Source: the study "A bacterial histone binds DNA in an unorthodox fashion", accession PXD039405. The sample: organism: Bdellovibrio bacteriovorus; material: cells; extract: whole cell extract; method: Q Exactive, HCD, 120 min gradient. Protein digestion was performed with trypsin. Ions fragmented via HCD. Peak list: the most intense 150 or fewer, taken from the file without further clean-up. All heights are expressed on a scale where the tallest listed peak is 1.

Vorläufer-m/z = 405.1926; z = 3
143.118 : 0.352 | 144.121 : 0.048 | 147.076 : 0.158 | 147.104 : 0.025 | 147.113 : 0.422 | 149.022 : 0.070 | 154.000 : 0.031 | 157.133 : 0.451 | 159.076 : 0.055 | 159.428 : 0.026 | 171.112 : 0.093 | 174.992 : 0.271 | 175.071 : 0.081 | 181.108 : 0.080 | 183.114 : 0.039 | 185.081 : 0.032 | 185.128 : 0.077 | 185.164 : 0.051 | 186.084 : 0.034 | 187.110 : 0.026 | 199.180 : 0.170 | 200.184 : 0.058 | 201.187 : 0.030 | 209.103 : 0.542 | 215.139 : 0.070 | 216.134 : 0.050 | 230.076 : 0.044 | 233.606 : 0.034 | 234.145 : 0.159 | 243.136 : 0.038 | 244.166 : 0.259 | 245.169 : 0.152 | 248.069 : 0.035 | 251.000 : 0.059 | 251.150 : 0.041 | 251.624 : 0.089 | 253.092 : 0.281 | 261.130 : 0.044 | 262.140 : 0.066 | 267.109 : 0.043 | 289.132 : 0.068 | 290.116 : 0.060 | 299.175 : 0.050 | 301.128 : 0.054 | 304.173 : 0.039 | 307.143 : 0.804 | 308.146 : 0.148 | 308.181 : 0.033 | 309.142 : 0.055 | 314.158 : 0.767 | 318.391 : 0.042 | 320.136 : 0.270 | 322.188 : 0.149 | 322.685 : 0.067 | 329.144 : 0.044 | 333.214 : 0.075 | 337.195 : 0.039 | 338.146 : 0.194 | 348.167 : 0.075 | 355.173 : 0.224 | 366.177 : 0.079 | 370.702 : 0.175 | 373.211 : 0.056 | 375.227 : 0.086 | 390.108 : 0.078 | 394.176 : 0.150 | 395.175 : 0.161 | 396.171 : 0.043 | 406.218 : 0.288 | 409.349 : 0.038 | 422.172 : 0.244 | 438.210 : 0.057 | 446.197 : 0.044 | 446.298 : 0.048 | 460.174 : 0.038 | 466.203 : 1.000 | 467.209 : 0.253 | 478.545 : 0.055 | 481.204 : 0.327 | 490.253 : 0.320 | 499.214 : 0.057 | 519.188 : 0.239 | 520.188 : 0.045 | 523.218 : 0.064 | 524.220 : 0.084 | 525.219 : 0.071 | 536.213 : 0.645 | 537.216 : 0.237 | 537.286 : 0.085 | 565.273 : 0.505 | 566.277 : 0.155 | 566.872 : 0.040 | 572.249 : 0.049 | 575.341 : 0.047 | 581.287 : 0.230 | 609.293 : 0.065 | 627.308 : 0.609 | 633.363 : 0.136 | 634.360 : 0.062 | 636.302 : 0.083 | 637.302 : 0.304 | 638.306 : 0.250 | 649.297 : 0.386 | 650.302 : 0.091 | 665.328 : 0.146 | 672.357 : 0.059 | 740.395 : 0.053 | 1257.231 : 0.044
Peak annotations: 147.113 = y1 +K | 307.143 = y2 +C[+57.0215] | 422.172 = y3 +D | 536.213 = y4 +N | 649.297 = y5 +L | 209.103 = b2 +HA | 338.146 = b3 +E | 466.203 = b4 +Q | 233.606 = b4^2 | 565.273 = b5 +V | 289.132 = y2-18 | 290.116 = y2-17 | 519.188 = y4-17 | 366.177 = y6-17^2 | 320.136 = b3-18 | 181.108 = a2 | 438.210 = a4 | 329.144 = AEQ internal | 390.108 = NDC[+57.0215] internal | 308.146 = y2 iso1 | 467.209 = b4 iso1 | 520.188 = y4-17 iso1 | 537.216 = y4 iso1 | 566.277 = b5 iso1 | 650.302 = y5 iso1
Rank 1: HAEQVLNDC[+57.0215]K (prob. 99%)
PTMs: carbamidomethylation on C9 | Mass error: +0.2 ppm | Bond coverage: 8 of 9 | Protein: Uncharacterized protein (Bd2386, Q6MKK2) | Location: 318-327 | Measured neutral mass: 1212.556 Da | Stretches of unproven order: H1-A2